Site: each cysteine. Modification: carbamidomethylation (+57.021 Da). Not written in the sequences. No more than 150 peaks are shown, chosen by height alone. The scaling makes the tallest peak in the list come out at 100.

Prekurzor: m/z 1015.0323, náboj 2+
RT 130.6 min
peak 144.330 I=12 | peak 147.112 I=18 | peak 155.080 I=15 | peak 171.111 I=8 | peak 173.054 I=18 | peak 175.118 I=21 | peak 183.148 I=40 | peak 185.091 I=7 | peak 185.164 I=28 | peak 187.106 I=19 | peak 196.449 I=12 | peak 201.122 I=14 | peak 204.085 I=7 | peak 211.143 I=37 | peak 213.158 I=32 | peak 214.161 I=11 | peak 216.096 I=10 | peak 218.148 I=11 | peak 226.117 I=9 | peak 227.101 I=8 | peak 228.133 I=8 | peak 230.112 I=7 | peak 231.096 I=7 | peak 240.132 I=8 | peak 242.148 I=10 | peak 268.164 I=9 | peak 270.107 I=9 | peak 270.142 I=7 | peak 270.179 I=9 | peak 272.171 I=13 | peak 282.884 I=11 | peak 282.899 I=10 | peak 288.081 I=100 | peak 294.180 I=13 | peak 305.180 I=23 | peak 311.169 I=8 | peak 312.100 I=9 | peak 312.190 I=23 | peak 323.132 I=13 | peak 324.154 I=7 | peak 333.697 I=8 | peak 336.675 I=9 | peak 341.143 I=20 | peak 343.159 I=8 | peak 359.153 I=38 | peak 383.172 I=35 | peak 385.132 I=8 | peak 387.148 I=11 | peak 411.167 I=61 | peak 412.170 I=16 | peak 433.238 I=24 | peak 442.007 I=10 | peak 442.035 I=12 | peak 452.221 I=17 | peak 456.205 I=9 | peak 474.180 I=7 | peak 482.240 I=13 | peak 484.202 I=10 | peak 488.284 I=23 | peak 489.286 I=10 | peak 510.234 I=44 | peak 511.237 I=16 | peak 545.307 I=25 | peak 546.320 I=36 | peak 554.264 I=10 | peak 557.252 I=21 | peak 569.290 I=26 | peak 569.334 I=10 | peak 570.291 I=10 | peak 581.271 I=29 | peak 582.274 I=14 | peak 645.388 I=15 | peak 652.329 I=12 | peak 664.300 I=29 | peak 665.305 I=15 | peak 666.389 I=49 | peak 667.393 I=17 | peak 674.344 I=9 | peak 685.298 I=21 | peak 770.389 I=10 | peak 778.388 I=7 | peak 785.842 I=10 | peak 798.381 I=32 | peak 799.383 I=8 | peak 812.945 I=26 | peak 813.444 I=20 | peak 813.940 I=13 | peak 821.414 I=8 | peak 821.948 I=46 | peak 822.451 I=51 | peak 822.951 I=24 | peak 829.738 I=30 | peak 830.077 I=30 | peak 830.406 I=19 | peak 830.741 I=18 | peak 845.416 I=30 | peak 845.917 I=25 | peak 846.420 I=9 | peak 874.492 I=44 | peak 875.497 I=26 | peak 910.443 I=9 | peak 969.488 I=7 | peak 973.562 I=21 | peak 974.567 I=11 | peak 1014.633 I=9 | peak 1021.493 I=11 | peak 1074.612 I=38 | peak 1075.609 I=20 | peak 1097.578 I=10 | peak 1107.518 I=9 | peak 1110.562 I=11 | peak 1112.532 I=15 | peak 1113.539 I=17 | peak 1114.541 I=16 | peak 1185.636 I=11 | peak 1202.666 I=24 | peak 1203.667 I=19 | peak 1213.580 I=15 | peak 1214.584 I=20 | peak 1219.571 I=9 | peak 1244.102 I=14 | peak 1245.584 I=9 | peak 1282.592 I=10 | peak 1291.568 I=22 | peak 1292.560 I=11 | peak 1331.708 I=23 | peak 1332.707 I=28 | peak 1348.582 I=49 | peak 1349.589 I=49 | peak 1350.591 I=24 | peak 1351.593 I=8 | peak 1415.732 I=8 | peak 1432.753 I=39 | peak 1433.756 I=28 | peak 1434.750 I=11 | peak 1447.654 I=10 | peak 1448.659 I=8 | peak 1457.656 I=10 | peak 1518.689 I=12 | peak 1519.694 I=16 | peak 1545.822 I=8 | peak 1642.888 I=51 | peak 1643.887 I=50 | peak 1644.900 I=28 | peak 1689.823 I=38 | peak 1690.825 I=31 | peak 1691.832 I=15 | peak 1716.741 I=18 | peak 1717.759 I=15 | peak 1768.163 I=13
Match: GDDVPLTEQTVTQVLQSAK
Estimated probability: 90%
Modified residues: none; Elemental formula: C86H145N23O33; Theoretical neutral mass: 2028.0375 Da; Precursor mass error: +6.2 ppm; Share of listed intensity explained: 37%; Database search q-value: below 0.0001; Protein: Coatomer subunit zeta (COPZ1, A0A671X9N0); Order not fixed by the main ion series: G1-D2, T12-Q13
Peak identities:
ion	m/z
b3	288.081
y15	1642.888
y15^2 iso1	822.451
y15 iso1	1643.887
y15^2	821.948
y8	874.492
y13	1432.753
a4	359.153
y10	1074.612
y5	546.320
y15 iso2	1644.900
y12 iso1	1332.707
y13 iso1	1433.756
y15-H2O^2	812.945
internal PLTEQ	569.290
y8 iso1	875.497
y11	1202.666
y15^2 iso2	822.951
y4	433.238
internal PLT	312.190
y3	305.180
y12	1331.708
y9	973.562
y10 iso1	1075.609
y15-H2O^2 iso1	813.444
y11 iso1	1203.667
y1	147.112
b2	173.054
y6	645.388
y2-NH3	201.122
y15-H2O^2 iso2	813.940
b4	387.148
y2	218.148
y13 iso2	1434.750
y11-NH3	1185.636
y9 iso1	974.567
b5	484.202
internal PLTEQ iso1	570.291
a5	456.205
y13-NH3	1415.732
Probable second peptide in the scan: IVVGSDDQTGSFFEGPPFK [z=2] - b2 213.158, y2 294.180, y4 488.284, y5 545.307, y6 674.344, y7 821.414, y10 1112.532, y11 1213.580

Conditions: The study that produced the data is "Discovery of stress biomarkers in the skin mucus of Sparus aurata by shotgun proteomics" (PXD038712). Organism of origin: Sparus aurata. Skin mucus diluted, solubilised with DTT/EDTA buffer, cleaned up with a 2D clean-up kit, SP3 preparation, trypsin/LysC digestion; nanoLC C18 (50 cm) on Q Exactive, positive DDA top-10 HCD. The sample: material: skin mucus; treatment: repeated net-handling. The protein sample was treated with trypsin for digestion. Analysis was carried out on Q Exactive.